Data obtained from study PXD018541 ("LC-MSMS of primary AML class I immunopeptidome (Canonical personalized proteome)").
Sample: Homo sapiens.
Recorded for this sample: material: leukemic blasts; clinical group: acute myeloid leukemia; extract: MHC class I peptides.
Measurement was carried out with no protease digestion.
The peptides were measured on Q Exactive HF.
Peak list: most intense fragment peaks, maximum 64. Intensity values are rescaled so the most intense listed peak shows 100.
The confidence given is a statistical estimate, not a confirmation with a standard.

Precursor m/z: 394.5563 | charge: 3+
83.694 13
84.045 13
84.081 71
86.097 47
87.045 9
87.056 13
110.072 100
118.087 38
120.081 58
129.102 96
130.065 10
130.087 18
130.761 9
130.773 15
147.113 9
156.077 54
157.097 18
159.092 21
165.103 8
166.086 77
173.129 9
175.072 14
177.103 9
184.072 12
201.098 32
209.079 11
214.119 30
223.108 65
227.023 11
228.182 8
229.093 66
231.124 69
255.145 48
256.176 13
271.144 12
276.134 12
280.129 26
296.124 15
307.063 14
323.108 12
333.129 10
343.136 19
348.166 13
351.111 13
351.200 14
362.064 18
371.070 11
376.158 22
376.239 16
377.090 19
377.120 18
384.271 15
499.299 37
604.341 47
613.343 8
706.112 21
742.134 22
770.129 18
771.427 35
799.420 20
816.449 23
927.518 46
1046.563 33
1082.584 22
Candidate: RVKDNWKHV (confidence 0.99)
Modifications: none
Formula: C53H84N18O13
Calculated mass: 1180.6465 Da
Explained intensity: 33%
Backbone bonds with an ion: 7 of 8
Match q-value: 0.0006
Protein's organism: Homo sapiens
Precursor neutral mass: 1180.647 Da
Order not shown by the fragments: R1-V2
Peak identities: 84.081 is K-NH3 immonium | 87.056 is N immonium | 110.072 is H immonium | 118.087 is y1 | 120.081 is b2-NH3 2+ | 159.092 is W immonium | 228.182 is a2 | 255.145 is y2 | 256.176 is b2 | 384.271 is b3 | 499.299 is b4 | 613.343 is b5 | 771.427 is a6 | 799.420 is b6 | 927.518 is b7 | 1046.563 is b8-H2O